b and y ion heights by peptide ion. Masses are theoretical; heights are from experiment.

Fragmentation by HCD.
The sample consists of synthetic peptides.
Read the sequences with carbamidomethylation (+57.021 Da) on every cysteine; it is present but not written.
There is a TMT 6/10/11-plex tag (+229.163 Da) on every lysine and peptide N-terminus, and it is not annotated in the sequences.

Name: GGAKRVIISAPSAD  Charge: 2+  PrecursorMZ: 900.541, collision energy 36
134.04	2	y1
205.08	7	y2
287.19	6	b1
292.11	12	y3
389.17	91	y4
415.25	5	b3
460.20	8	y5
570.88	46	b7++
627.43	51	b8++
670.94	96	b9++
706.46	100	b10++
754.99	19	b11++
757.45	4	y13++
772.51	7	b4
798.50	73	b12++
834.02	47	b13++
1028.57	6	y10
1140.76	8	b7
1253.85	11	b8
1340.88	9	b9
1411.91	19	b10

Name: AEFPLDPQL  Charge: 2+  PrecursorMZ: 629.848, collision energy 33
132.10	2	y1
260.16	12	y2
301.21	5	b1
357.21	54	y3
430.25	22	b2
472.24	3	y4
577.32	53	b3
674.37	6	b4
682.38	2	y6
787.46	18	b5
902.48	100	b6
999.53	2	b7

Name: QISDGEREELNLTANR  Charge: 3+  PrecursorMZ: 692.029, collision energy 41
175.12	100	y1
289.16	13	y2
358.23	96	b1
360.20	21	y3
461.25	33	y4
471.31	39	b2
508.27	10	b7++
558.34	22	b3
572.79	5	b8++
574.33	22	y5
608.33	18	y10++
637.31	31	b9++
672.85	2	y11++
673.37	70	b4
688.37	34	y6
693.86	18	b10++
701.36	81	y12++
730.39	19	b5
750.88	57	b11++
758.87	2	y13++
801.46	29	y7
807.42	7	b12++
857.94	5	b13++
858.93	7	y15++
859.44	22	b6
893.46	2	b14++
930.50	17	y8
950.48	8	b15++
1015.54	3	b7
1059.54	15	y9
1273.62	1	b9
1386.71	1	b10

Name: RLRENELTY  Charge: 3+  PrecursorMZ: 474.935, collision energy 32
182.08	32	y1
283.13	13	y2
328.23	3	b3++
392.75	3	b4++
449.77	10	b5++
514.30	100	b6++
570.84	37	b7++
621.36	17	b8++

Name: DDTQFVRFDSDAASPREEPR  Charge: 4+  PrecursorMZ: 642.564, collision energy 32
175.12	7	y1
272.17	100	y2
345.20	2	b1
392.21	2	y6++
401.21	2	y3
460.22	13	b2
506.76	44	y9++
530.26	2	y4
546.29	4	b7++
561.27	2	b3
607.79	10	y11++
665.31	3	y12++
677.34	12	b9++
680.00	3	b16+++
689.33	6	b4
703.34	11	y18+++
720.85	1	b10++
723.01	5	b17+++
738.84	5	y13++
741.69	2	y19+++
766.03	67	b18+++
778.36	33	b11++
798.38	2	b19+++
813.88	7	b12++
836.40	3	b5
849.40	5	b13++
892.92	3	b14++